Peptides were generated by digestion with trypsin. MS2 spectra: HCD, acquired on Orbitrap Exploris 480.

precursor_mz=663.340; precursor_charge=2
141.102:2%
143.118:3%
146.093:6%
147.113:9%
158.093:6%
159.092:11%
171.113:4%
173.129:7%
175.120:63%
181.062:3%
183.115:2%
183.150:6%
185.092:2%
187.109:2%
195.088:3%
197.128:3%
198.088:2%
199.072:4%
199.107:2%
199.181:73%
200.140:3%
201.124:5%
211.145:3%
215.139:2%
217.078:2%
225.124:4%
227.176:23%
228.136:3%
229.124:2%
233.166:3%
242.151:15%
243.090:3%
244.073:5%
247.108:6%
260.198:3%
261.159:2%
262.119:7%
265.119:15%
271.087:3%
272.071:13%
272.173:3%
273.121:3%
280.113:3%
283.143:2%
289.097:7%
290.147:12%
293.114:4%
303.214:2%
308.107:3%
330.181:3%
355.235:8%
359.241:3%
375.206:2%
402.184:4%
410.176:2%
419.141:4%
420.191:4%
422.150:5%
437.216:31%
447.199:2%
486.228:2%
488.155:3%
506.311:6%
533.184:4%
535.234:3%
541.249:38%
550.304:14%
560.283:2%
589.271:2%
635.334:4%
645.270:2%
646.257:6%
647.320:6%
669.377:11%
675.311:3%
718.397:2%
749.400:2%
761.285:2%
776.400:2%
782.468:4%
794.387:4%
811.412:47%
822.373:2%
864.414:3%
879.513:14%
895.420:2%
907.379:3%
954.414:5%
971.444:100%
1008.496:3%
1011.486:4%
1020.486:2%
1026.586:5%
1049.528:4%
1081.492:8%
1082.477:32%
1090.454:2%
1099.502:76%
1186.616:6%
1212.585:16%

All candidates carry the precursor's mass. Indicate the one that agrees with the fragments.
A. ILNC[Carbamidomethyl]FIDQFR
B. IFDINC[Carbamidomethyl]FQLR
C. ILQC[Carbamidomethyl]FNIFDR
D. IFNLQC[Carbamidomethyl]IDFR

C, which is ILQC[Carbamidomethyl]FNIFDR. The counts of b and y ions that match are 4 for A, 3 for B, 11 for C and 6 for D.

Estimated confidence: almost certain, 99%
Marked peaks:
158.093  y1-NH3
175.120  y1
199.181  a2
200.140  int(NI-CO)
227.176  b2
228.136  int(NI)
233.166  int(IF-CO)
242.151  int(LQ)
261.159  int(IF)
262.119  int(FN)
273.121  y2-NH3
280.113  int(C[Carbamidomethyl]F-CO)
289.097  int(QC[Carbamidomethyl])
290.147  y2
308.107  int(C[Carbamidomethyl]F)
355.235  b3
375.206  int(FNI)
402.184  int(LQC[Carbamidomethyl])
420.191  y3-NH3
422.150  int(C[Carbamidomethyl]FN)
437.216  y3
486.228  y7^2
535.234  int(C[Carbamidomethyl]FNI)
541.249  y8-H2O^2
550.304  y4
647.320  y5-NH3
794.387  y6-NH3
811.412  y6
954.414  y7-NH3
971.444  y7
1081.492  y8-H2O
1082.477  y8-NH3
1099.502  y8
1212.585  y9